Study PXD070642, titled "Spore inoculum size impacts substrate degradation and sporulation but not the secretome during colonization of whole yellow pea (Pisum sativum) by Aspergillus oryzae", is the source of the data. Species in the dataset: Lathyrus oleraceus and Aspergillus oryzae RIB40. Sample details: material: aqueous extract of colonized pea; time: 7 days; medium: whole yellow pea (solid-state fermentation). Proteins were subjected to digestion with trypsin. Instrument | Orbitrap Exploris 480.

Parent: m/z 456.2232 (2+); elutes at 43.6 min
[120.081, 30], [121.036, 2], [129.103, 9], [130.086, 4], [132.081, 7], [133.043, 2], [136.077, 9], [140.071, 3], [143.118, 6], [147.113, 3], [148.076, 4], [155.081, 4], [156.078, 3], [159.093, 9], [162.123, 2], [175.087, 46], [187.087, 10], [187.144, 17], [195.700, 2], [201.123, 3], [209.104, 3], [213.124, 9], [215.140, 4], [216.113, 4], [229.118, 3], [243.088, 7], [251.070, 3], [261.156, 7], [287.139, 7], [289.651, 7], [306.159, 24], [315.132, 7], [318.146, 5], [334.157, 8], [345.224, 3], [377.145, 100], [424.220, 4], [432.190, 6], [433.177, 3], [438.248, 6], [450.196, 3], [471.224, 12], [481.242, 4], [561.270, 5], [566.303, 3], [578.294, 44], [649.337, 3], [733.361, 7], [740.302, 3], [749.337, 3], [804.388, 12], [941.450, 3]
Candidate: FWPGYNK
P(correct): 0.99
Alternatives: -
Mods: none; Bond coverage: 5 of 6; Precursor neutral mass: 910.432 Da; Termini: one end was not made by the enzyme
Peak identities: 147.113 (y_1+) | 261.156 (y_2+) | 424.220 (y_3+) | 481.242 (y_4+) | 578.294 (y_5+) | 289.651 (y_5++) | 334.157 (b_2+) | 129.103 (y_1-H2O+) | 130.086 (y_1-NH3+) | 561.270 (y_5-NH3+) | 306.159 (a_2+) | 318.146 (internal PGY) | 432.190 (internal PGYN) | 120.081 (imm. F) | 136.077 (imm. Y) | 159.093 (imm. W)